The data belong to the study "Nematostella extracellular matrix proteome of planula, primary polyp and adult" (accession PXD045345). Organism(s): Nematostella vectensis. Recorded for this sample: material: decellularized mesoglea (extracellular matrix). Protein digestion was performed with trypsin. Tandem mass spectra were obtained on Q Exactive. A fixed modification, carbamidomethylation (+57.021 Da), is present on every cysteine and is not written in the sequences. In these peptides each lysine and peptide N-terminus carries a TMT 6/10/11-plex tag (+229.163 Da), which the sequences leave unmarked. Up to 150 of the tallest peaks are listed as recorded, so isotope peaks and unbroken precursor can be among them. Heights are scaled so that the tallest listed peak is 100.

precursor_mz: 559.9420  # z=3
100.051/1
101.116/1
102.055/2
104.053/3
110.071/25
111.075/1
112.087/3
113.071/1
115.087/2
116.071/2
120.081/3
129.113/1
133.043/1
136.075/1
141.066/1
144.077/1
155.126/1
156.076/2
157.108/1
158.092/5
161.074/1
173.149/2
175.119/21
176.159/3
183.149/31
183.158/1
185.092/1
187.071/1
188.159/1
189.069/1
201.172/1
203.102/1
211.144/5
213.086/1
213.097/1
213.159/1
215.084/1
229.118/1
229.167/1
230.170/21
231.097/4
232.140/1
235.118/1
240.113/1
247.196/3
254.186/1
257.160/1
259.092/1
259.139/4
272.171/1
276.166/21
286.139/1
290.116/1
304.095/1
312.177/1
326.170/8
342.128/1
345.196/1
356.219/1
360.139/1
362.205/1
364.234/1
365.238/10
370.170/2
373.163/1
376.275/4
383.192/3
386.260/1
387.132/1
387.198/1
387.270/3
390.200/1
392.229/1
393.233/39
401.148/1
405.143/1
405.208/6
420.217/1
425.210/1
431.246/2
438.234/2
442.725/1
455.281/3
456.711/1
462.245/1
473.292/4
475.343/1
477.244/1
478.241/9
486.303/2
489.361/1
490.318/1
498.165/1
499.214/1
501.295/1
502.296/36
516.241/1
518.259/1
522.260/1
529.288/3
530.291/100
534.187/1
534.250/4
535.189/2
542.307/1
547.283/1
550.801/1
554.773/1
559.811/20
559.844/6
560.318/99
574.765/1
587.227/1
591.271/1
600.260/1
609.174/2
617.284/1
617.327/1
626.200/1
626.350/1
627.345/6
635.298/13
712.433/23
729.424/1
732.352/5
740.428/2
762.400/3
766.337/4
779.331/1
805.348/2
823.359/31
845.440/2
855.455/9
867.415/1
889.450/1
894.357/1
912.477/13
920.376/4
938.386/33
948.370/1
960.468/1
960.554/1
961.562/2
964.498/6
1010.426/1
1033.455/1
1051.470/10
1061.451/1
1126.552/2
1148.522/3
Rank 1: YHPLDGMTEETR
Est. probability: 99%
Formula: C69[13C]4H113N18[15N]O24S
Calculated monoisotopic mass: 1676.8031 Da
Bonds covered: 11 of 11
Measured neutral mass: 1676.804 Da
Peak assignments: b2 = 530.291, b1 = 393.233, a2 = 502.296, y8 = 938.386, internal PL-28 = 183.149, y7 = 823.359, Imm-H = 110.071, a4 = 712.433, y1 = 175.119, tag ion = 230.170, y2 = 276.166, y5 = 635.298, b6 = 912.477, y9 = 1051.470, a1 = 365.238, b5 = 855.455, internal PLD = 326.170, b3 = 627.345, y3 = 405.208, y1-17 = 158.092, internal PL = 211.144, y4 = 534.250, y2-17 = 259.139, y8-18 = 920.376, y6 = 766.337, internal TE = 231.097, Imm-R-17 = 112.087, Imm-M = 104.053, y10 = 1148.522, internal PLDG = 383.192, b8-18 = 1126.552, b4 = 740.428, Imm-E = 102.055, y7-18 = 805.348, internal TE-18 = 213.086, y9-18 = 1033.455, Imm-Y = 136.075, Imm-H iso1 = 111.075, internal TE-28 = 203.102, internal TEE = 360.139, internal EE = 259.092, b7^2+ = 522.260, internal DGM = 304.095, y3-18 = 387.198, internal DGMT = 405.143, internal GM = 189.069, y10^2+ = 574.765, internal GM-28 = 161.074, internal HP = 235.118, y4-18 = 516.241, internal TEE-18 = 342.128, y5-18 = 617.284, internal LDG = 286.139, internal GMT = 290.116, Imm-R = 129.113, y1-18 = 157.108, internal LD = 229.118